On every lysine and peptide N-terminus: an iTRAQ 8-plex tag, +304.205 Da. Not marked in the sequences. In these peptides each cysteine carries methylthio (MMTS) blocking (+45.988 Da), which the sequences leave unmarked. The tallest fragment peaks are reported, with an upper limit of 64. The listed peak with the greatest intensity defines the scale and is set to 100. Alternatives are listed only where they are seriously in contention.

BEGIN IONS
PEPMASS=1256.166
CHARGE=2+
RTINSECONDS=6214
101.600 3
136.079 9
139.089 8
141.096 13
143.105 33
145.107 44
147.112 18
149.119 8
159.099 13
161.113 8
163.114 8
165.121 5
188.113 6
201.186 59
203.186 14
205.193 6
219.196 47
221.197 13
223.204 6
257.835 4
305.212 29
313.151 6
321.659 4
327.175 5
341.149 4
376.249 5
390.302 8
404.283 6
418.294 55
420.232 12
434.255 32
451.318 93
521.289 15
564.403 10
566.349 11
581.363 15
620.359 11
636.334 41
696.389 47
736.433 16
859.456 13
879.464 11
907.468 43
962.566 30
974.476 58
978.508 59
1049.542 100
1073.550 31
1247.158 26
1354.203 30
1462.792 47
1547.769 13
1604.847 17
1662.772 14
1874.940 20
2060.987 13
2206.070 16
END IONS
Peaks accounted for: 451.318: y1 +K, 566.349: y2 +D, 1462.792: y10, 1604.847: y12 +AA, 434.255: b1 +E, 521.289: b2 +S, 907.468: b6, 978.508: b7 +A, 1049.542: b8 +A, 1547.769: b12, 1662.772: b13 +D, 1874.940: b15 +LV, 2060.987: b17 +AD, 620.359: y3-NH3, 879.464: y14-NH3++, 1247.158: parent-H2O++, 313.151: internal PSQ, 305.212: intact tag
Rank 1: ESDTGLAAPSQWDLVADK [very high]
Mods: only the fixed ones | Theoretical neutral mass: 2510.3114 Da | Intensity explained: 44% | Backbone bonds with an ion: 10 of 17 | Measured neutral mass: 2510.317 Da | Stretches of unproven order: D3-L6, P9-W12, L14-V15

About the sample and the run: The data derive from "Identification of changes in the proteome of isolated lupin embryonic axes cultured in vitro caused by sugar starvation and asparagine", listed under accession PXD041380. Organisms in this study: Lupinus albus and Lupinus mutabilis. Axes ground in liquid nitrogen, Tris buffer extraction, TCA/acetone precipitation, FASP digestion, iTRAQ 8plex labelling, pooled, high-pH reversed-phase fractionation (25 fractions), LC-MS/MS on Q Exactive. Experimental condition: material: embryonic axes; time: 96 h in vitro culture; medium: Heller medium. Enzyme: trypsin. The experiment used Q Exactive as its mass spectrometer.